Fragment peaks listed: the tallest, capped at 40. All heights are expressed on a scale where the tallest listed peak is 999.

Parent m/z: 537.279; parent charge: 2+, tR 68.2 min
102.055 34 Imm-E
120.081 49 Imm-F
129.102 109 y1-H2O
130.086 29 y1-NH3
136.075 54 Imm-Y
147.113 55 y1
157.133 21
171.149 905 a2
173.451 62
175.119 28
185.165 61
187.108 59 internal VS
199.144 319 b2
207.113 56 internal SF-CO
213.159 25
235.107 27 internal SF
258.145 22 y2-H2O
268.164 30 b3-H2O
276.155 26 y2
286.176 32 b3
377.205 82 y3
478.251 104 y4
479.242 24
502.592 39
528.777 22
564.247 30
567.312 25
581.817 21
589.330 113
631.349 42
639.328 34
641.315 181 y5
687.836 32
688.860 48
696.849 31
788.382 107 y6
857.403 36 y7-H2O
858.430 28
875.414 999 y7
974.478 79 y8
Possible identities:
1. VVSFYTTEK: 0.99
Modified residues: none
Molecular formula: C50H76N10O16
Calculated mass: 1072.5441 Da
Explained intensity: 83%
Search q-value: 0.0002
Protein match: Efflux transporter, RND family, MFP subunit (CLOSTASPAR_06228, C0DAC5)
Position in protein: 204-212
Observed mass: 1072.543 Da
Residues the ladder does not order: none

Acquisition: Recorded for this sample: material: cell lysate; treatment: vehicle (DMSO); time: 4 h. Peptides were generated by digestion with trypsin. Acquisition instrument: Orbitrap Fusion.